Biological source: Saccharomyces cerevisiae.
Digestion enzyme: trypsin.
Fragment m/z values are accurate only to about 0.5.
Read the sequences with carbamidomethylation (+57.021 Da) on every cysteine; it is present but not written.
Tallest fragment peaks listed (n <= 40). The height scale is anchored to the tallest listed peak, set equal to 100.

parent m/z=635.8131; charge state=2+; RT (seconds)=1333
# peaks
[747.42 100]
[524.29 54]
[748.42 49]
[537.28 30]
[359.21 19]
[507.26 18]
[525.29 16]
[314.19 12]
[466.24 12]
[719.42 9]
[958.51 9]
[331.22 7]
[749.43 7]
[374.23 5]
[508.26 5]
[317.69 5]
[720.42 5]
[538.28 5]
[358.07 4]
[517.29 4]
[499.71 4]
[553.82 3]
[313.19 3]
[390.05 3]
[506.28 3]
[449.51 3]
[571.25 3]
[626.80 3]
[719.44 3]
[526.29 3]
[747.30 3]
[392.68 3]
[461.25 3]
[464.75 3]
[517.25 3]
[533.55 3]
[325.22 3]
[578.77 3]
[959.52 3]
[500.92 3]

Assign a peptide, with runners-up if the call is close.
HNVDAPIPNFF (confident, 99%)

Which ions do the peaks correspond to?
y2 = 313.19; y4 = 524.29; b4 = 466.24; b5 = 537.28; b7 = 747.42; b9 = 958.51; y4-H2O = 506.28; y4-NH3 = 507.26; a7 = 719.42; p-H2O²⁺ = 626.80; y4-NH3 iso1 = 508.26; y4 iso1 = 525.29; b5 iso1 = 538.28; b7 iso1 = 748.42; b9 iso1 = 959.52